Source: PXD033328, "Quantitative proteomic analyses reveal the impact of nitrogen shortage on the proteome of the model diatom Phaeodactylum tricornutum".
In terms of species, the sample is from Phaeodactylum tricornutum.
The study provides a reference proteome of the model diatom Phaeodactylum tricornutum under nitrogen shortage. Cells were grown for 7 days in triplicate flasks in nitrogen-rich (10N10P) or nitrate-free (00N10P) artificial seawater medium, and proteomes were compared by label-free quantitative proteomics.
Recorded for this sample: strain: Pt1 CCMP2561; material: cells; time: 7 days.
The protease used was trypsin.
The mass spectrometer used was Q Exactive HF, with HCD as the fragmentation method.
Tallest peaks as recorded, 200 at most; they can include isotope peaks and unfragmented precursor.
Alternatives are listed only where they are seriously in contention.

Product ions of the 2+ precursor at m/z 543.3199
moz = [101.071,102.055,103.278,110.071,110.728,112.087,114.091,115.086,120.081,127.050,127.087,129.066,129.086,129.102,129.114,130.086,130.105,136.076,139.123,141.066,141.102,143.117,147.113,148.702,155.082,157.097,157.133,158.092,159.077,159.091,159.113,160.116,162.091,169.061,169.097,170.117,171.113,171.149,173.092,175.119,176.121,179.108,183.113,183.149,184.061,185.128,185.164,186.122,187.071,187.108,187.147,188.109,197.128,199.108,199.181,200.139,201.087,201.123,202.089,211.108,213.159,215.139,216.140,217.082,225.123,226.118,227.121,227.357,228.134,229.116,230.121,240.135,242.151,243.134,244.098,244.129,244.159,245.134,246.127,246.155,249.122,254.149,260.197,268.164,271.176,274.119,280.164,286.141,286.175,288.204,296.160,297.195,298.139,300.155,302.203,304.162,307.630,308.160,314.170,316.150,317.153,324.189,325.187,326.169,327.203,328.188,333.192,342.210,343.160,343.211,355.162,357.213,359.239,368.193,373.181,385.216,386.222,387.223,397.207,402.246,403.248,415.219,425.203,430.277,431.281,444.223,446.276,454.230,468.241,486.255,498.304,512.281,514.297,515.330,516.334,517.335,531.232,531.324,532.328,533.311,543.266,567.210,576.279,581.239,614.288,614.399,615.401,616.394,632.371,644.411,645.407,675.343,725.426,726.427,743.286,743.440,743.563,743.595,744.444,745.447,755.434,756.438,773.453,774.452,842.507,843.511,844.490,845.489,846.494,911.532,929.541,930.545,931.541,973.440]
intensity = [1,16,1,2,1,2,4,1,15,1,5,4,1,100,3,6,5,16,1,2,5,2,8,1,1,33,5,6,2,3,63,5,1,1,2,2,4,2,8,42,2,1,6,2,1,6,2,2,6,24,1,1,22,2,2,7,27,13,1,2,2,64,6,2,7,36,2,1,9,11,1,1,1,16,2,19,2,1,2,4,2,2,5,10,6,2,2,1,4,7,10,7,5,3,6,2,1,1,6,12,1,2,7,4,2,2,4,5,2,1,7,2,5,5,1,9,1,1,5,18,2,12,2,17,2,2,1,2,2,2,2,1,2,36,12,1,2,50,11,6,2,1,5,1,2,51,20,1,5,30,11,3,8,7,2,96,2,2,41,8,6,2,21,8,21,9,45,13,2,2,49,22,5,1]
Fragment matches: {"102.055": "imm. E", "112.087": "imm. R-NH3", "129.102": "a2", "129.114": "imm. R", "130.105": "a2 isotope", "157.097": "b2", "158.092": "y1-NH3", "159.113": "int. VS-CO", "160.116": "int. VS-CO isotope", "169.097": "int. VS-H2O", "175.119": "y1", "176.121": "y1 isotope", "185.164": "int. VI-CO", "187.108": "int. VS", "188.109": "int. VS isotope", "200.139": "int. IN-CO", "201.123": "int. VE-CO", "211.108": "int. VE-H2O", "213.159": "int. VI", "226.118": "b3-H2O", "227.121": "b3-H2O isotope", "228.134": "int. IN", "229.116": "int. VE", "230.121": "int. VE isotope", "244.129": "b3", "245.134": "b3 isotope", "268.164": "int. VSV-H2O", "271.176": "y2-NH3", "286.175": "int. VSV", "288.204": "y2", "298.139": "int. SVE-H2O", "316.150": "int. SVE", "317.153": "int. SVE isotope", "325.187": "b4-H2O", "327.203": "int. VIN", "328.188": "int. VEV", "385.216": "y3-NH3", "386.222": "y3-NH3 isotope", "402.246": "y3", "403.248": "y3 isotope", "415.219": "int. VSVE", "454.230": "b5-H2O", "498.304": "y4-NH3", "515.330": "y4", "516.334": "y4 isotope", "517.335": "y4 2nd isotope", "614.399": "y5", "615.401": "y5 isotope", "725.426": "y6-H2O", "726.427": "y6-H2O isotope", "743.440": "y6", "744.444": "y6 isotope", "745.447": "y6 2nd isotope", "842.507": "y7", "843.511": "y7 isotope", "929.541": "y8", "930.545": "y8 isotope", "931.541": "y8 2nd isotope"}
Peptide candidates:
1. GVSVEVINLR | almost certain, 99%
Monoisotopic mass: 1084.6241 Da; Precursor error: +1.1 ppm; Cleavages seen: 8 of 9; Protein: Pyruvate dehydrogenase E1 component subunit beta (PTTT1_LOCUS12162, A0A8J9T1Q3); Residues: 236-245; Observed mass: 1084.625 Da
Probably co-isolated: ELAEITALAR, 2+, precursor 543.81. Ions: b2 243.134, y2 246.155, b3 314.170, y3 359.239, y4 430.277, y5 531.324, y6 644.411, y7 773.453, y8 844.490